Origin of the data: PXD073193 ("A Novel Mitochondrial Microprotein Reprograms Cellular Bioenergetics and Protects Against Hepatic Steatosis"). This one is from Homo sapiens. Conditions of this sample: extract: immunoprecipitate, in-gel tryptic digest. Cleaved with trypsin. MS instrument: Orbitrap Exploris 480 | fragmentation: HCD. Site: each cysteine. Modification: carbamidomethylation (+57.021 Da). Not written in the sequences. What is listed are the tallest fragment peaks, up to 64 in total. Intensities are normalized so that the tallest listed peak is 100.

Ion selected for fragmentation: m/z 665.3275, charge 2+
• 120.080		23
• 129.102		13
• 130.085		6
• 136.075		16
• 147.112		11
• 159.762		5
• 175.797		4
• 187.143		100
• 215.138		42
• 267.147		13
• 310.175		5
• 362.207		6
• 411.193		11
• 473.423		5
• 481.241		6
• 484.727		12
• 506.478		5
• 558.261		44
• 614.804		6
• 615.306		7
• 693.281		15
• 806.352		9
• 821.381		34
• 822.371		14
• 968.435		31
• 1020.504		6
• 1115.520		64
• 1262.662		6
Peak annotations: y1 147.11, y2 310.18, y4 481.24, y6 693.28, y7 821.38, y7^2+ 411.19, y8 968.44, y8^2+ 484.73, y9 1115.52, y9^2+ 558.26, y10^2+ 614.80, b2 215.14, b3 362.21, y1-H2O 129.10, y1-NH3 130.09, a2 187.14, immonium F 120.08, immonium Y 136.08, y10^2+ isotope 615.31
First choice: TIFFKD(-h2o)DGNYK [uncertain, 45%]; alternatively TIFFKDD(-h2o)GNYK [uncertain, 45%]
The doubt is over which residue is modified.
Protein's organism: Aequorea victoria | Precursor neutral mass: 1328.640 Da